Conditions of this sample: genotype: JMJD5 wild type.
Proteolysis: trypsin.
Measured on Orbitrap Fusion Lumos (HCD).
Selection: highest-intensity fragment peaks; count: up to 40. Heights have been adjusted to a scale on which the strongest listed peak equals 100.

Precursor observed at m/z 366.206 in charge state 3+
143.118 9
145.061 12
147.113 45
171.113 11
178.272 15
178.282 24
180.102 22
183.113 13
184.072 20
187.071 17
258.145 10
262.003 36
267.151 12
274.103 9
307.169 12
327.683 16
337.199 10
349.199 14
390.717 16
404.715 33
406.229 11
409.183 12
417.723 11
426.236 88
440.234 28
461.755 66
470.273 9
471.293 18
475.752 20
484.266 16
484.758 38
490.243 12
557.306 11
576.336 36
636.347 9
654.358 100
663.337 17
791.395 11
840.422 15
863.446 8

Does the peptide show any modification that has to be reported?
Negative.

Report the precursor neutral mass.
Using (m/z − 1.00728) × 3, the mass is 1095.596 Da.

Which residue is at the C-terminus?
Lysine, K.

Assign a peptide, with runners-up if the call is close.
{"RYGRFQAAK": "99%"}

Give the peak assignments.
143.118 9 n/a
145.061 12 n/a
147.113 45 y1
171.113 11 n/a
178.272 15 n/a
178.282 24 n/a
180.102 22 n/a
183.113 13 n/a
184.072 20 n/a
187.071 17 n/a
258.145 10 b4-H2O++
262.003 36 n/a
267.151 12 b4++
274.103 9 n/a
307.169 12 n/a
327.683 16 n/a
337.199 10 n/a
349.199 14 a3
390.717 16 n/a
404.715 33 b6++
406.229 11 n/a
409.183 12 n/a
417.723 11 n/a
426.236 88 n/a
440.234 28 b7++
461.755 66 n/a
470.273 9 n/a
471.293 18 n/a
475.752 20 b8++
484.266 16 n/a
484.758 38 n/a
490.243 12 n/a
557.306 11 n/a
576.336 36 n/a
636.347 9 n/a
654.358 100 n/a
663.337 17 b5-NH3
791.395 11 b6-NH3
840.422 15 n/a
863.446 8 n/a
Looks chimeric with: LGSGEPSHSVK (3+), giving b2 171.11, y4 470.27, y5 557.31, y6 654.36, y8 840.42